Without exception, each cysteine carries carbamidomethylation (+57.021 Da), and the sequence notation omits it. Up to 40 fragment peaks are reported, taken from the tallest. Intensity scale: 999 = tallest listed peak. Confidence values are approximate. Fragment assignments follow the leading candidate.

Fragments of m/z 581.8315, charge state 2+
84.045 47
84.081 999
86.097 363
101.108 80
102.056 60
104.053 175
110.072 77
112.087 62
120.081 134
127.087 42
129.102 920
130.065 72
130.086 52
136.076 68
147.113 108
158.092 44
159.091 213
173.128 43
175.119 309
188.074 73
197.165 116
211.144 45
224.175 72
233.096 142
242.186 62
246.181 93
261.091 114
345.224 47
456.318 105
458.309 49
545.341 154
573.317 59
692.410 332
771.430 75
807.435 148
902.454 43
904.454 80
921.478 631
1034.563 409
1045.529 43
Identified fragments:
m/z 84.08: immonium K-17
m/z 921.48: y8
m/z 1034.56: y9
m/z 86.10: immonium L/I
m/z 692.41: y6
m/z 175.12: y1
m/z 545.34: y5
m/z 807.44: y7
m/z 120.08: immonium F
m/z 101.11: a1
m/z 904.45: y8-17
m/z 224.18: b2-18
m/z 112.09: immonium R-17
m/z 242.19: b2
m/z 573.32: prec-17(2+)
m/z 458.31: y4
m/z 345.22: y3
m/z 158.09: y1-17
Best candidate: KLNDFSLAVR (0.99)
Modifications: none
Formula: C52H87N15O15
Calculated monoisotopic mass: 1161.6506 Da
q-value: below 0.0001
Precursor neutral mass: 1161.648 Da

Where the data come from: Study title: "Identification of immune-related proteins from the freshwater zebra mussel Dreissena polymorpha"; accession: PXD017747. The biological source of the sample is Dreissena polymorpha. Proteins were cut into peptides with trypsin. The instrument was Q Exactive HF.